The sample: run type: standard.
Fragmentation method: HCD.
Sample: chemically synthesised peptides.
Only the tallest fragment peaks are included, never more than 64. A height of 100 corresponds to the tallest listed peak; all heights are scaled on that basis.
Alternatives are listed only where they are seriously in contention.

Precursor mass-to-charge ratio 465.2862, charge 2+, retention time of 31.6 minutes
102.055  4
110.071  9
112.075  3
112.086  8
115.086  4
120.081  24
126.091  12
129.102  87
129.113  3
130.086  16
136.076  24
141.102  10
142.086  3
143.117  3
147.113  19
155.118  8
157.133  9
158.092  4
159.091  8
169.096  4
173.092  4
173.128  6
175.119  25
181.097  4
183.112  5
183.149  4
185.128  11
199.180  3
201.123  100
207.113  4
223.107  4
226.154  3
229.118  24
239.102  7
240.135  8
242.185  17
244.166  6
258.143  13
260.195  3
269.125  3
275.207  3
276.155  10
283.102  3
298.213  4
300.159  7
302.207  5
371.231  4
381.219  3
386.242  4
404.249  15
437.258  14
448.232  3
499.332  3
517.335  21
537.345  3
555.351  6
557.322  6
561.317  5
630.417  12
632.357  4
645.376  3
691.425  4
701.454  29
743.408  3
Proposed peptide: DIAILKEK
Probability correct: 99%
Competing matches: n/a
Modifications: none
Calculated mass: 928.5593 Da
Precursor error: -1.6 ppm
Matched intensity: 53%
Bond coverage: 6 of 7
Order not fixed by the main ion series: D1-I2
Identified fragments: {"imm. E": 102.055, "y1-18": 129.102, "y1-17": 130.086, "y1": 147.113, "a2": 201.123, "b2": 229.118, "y2-18": 258.143, "y2": 276.155, "int(IAI)": 298.213, "int(LKE)": 371.231, "y3-18": 386.242, "y3": 404.249, "y4": 517.335, "y5": 630.417, "y6": 701.454}